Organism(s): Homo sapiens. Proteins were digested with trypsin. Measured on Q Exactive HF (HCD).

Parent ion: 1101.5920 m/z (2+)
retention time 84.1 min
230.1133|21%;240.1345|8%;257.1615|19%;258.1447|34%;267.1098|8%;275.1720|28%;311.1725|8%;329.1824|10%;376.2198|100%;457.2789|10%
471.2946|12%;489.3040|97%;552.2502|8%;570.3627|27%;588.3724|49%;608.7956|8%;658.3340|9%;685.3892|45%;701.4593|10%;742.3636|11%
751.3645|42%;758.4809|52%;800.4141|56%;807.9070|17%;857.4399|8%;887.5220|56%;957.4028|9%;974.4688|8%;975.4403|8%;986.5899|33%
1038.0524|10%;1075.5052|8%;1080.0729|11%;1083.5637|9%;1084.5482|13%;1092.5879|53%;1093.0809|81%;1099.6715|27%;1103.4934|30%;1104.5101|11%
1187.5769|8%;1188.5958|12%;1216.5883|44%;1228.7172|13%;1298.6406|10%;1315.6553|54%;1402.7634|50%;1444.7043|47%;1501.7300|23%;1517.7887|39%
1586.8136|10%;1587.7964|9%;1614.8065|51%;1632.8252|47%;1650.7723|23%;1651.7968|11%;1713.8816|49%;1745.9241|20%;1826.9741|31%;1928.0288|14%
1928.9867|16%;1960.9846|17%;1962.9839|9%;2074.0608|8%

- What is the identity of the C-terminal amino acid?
  K (lysine).

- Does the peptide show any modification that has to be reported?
  Yes, specifically propionamide on C9.

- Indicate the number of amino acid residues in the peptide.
  20 residues.

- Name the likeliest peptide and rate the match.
  KLGGTIDDC[Propionamide]ELVEGLVLTQK (prob. 0.90)

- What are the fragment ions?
  y3 at 376.22, y4 at 489.30, precursor-NH3²⁺ at 1093.08, b8 at 800.41, y8 at 887.52, b12 at 1315.66, precursor-H2O²⁺ at 1092.59, y7 at 758.48, b15 at 1614.81, y12 at 1402.76, b16 at 1713.88, y5 at 588.37, b13 at 1444.70, y14 at 1632.83, b7 at 685.39, b11 at 1216.59, b14²⁺ at 751.36, y13 at 1517.79, y2-NH3 at 258.14, y9 at 986.59, b17 at 1826.97, b10 at 1103.49, y2 at 275.17, y10 at 1099.67, b6 at 570.36, b14 at 1501.73, int TQ at 230.11, y15 at 1745.92, y2-H2O at 257.16, b15²⁺ at 807.91, y18 at 1960.98, b18 at 1928.03, y11 at 1228.72, a11 at 1188.60, y4-H2O at 471.29, b14-H2O²⁺ at 742.36, int LGGT at 329.18, b12-NH3 at 1298.64, b5 at 457.28, y6 at 701.46, a15 at 1586.81, b12²⁺ at 658.33, b16²⁺ at 857.44, b9 at 974.47, y19 at 2074.06, b10²⁺ at 552.25, a10 at 1075.51, b11²⁺ at 608.80

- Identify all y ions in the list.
  y2, y3, y4, y5, y6, y7, y8, y9, y10, y11, y12, y13, y14, y15, y18 and y19.

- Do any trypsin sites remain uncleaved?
  1 missed, following K1.

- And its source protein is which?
  T-complex protein 1 subunit delta (CCT4, P50991), residues 213 to 232.